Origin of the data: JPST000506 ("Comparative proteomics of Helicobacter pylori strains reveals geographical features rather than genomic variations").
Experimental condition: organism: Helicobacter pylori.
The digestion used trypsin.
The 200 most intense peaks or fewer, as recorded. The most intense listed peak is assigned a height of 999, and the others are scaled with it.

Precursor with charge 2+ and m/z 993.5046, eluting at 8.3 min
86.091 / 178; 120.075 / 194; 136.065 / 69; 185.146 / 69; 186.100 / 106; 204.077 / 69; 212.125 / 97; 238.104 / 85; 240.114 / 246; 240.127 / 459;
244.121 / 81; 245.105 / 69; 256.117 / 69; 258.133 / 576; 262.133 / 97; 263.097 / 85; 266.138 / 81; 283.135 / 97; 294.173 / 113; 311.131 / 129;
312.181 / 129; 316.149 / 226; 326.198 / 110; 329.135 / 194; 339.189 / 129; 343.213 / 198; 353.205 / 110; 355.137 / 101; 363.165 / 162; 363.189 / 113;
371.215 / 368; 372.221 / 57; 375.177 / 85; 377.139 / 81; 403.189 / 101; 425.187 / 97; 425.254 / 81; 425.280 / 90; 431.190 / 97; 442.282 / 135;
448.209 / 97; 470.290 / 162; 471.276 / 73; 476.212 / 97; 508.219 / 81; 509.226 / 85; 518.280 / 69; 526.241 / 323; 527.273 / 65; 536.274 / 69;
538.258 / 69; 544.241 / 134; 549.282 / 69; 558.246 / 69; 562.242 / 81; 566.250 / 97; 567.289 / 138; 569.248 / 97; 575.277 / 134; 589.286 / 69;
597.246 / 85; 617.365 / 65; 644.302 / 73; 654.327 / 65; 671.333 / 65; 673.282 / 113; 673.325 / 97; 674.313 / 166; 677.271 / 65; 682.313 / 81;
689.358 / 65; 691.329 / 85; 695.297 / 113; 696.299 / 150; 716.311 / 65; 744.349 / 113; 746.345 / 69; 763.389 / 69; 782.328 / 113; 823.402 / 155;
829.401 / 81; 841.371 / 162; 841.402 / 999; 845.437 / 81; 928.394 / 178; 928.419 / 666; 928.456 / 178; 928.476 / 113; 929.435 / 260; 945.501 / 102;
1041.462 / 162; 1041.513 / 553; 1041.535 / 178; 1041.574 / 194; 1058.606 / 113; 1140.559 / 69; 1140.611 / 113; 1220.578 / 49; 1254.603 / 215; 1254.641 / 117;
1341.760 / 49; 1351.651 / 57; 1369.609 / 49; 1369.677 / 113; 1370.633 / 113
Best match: GSLLVFDNVISPAFYTDK (confident, 99%)
Mods: none; Monoisotopic mass: 1985.0146 Da
Marked peaks: 262.133: y2 +DK | 363.189: y3 +T | 526.241: y4 +Y | 673.325: y5 +F | 744.349: y6 +A | 841.402: y7 +P | 928.456: y8 +S | 1041.535: y9 +I | 1140.611: y10 +V | 1254.641: y11 +N | 1369.677: y12 +D | 371.215: b4 | 470.290: b5 +V | 617.365: b6 +F | 945.501: b9 +DNV | 1058.606: b10 +I | 244.121: y2-H2O | 245.105: y2-NH3 | 509.226: y4-NH3 | 823.402: y7-H2O | 1351.651: y12-H2O | 240.127: b3-H2O | 353.205: b4-H2O | 829.401: b8-NH3 | 928.476: b9-NH3 | 1041.574: b10-NH3 | 476.212: int VFDN | 695.297: int PAFYTD | 372.221: b4 iso1